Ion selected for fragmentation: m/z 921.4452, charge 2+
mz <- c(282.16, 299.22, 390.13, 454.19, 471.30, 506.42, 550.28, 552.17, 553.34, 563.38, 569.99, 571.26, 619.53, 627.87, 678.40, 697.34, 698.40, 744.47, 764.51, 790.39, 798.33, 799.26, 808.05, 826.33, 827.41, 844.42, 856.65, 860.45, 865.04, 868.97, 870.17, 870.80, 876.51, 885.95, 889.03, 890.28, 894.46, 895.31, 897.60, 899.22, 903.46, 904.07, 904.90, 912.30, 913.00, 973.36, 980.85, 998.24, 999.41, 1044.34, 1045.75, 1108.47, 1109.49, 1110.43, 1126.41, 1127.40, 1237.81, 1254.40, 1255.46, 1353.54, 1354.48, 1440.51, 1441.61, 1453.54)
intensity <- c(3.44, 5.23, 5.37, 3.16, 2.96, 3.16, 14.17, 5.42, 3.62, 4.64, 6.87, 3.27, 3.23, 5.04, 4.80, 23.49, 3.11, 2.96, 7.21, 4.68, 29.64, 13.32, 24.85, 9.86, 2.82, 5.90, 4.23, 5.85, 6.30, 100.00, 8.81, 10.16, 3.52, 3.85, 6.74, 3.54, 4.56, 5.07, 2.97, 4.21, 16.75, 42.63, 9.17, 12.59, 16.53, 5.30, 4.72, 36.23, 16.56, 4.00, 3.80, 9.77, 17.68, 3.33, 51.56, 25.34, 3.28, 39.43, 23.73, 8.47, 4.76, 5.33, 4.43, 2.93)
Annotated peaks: y_3 at 390.13; b_5-H2O at 471.30; y_4 at 550.28; b_6-NH3 at 571.26; y_10^2+ at 627.87; y_5 at 697.34; y_13^2+ at 764.51; y_6 at 798.33; y_6 isotope at 799.26; y_14^2+ at 808.05; b_8-H2O at 826.33; b_8 at 844.42; y_15^2+ at 865.04; y_7 at 868.97; precursor-H2O^2+ at 912.30; b_9 at 973.36; y_8 at 998.24; y_8 isotope at 999.41; b_10 at 1044.34; y_9-H2O at 1108.47; y_9-NH3 at 1109.49; y_9-NH3 isotope at 1110.43; y_9 at 1126.41; y_10 at 1254.40; y_10 isotope at 1255.46; y_11 at 1353.54; y_11 isotope at 1354.48; y_12 at 1440.51; y_12 isotope at 1441.61
Hits:
1. INSSSVKQEATFC[Carbamidomethyl]SQR 99%
Chemical formula: C75H124N24O28S
Matched intensity: 67%
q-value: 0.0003
Neutral mass: 1840.876 Da

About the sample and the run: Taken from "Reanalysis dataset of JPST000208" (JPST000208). Organism of origin: Homo sapiens. Recorded for this sample: material: cultured cells; health: colorectal cancer; mixed cell lines: SW480 (non-metastatic) and SW620 (metastatic). Proteolysis: trypsin. The mass spectrometer was LTQ Orbitrap Velos. Fragment m/z values are accurate only to about 0.5.